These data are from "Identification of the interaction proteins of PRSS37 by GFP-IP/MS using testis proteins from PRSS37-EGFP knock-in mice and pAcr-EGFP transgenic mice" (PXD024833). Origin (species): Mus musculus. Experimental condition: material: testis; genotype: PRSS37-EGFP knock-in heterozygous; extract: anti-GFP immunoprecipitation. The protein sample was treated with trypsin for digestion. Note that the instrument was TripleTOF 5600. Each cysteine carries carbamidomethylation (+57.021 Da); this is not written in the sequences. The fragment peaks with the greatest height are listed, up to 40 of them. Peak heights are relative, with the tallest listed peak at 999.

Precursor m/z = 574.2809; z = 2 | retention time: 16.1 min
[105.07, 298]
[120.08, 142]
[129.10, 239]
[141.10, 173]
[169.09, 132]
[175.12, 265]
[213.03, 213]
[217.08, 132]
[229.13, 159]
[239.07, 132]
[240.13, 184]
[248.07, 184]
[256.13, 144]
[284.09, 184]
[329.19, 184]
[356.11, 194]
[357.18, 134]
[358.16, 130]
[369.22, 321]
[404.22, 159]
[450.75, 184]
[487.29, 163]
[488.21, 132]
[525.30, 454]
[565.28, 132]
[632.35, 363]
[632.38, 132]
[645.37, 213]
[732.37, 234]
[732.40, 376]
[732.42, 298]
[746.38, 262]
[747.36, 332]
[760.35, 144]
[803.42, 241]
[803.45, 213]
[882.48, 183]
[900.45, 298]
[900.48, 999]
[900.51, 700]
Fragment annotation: [(175.12, "y1"), (229.13, "y2-NH3"), (248.07, "b2"), (357.18, "y3-NH3"), (450.75, "y9++"), (487.29, "y4"), (565.28, "prec-H2O++"), (645.37, "y6"), (732.40, "y7"), (803.42, "y8"), (882.48, "y9-H2O"), (900.48, "y9")]
Call: SCPASASLQAR, 0.99
Cleavages seen: 6 of 10
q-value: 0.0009
Order not fixed by the main ion series: S1-C2, A6-S7, L8-A10